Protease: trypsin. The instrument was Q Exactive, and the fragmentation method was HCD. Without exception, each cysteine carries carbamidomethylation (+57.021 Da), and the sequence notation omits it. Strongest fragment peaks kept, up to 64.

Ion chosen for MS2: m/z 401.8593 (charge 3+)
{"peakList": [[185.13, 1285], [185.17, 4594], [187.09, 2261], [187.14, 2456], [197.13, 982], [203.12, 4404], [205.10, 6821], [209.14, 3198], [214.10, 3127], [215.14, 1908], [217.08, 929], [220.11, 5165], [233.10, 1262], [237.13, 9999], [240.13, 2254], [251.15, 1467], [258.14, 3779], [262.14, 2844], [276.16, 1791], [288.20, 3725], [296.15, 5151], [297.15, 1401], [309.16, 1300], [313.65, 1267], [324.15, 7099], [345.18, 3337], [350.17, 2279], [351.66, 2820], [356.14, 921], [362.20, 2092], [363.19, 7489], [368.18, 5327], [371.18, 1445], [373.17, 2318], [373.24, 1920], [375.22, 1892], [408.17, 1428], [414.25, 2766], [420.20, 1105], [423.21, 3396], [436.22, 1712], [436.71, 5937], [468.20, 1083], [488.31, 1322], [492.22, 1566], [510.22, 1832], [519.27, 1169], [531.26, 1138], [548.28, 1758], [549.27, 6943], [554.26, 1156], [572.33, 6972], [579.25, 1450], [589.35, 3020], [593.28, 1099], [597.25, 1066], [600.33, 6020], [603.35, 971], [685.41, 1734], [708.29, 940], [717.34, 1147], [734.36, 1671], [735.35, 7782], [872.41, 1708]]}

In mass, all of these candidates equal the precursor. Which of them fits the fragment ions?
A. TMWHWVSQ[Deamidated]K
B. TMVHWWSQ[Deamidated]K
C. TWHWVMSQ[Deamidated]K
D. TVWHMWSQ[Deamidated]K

Choose B, TMVHWWSQ[Deamidated]K.

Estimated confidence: 0.99
Explained peaks:
m/z 205.10: a_2
m/z 233.10: b_2
m/z 258.14: y_2-H2O
m/z 276.16: y_2
m/z 345.18: y_3-H2O
m/z 363.19: y_3
m/z 368.18: y_5(2+)
m/z 423.21: int VHW
m/z 436.71: y_6(2+)
m/z 510.22: int HWW
m/z 531.26: y_4-H2O
m/z 549.27: y_4
m/z 554.26: int MVHW
m/z 717.34: y_5-H2O
m/z 735.35: y_5
m/z 872.41: y_6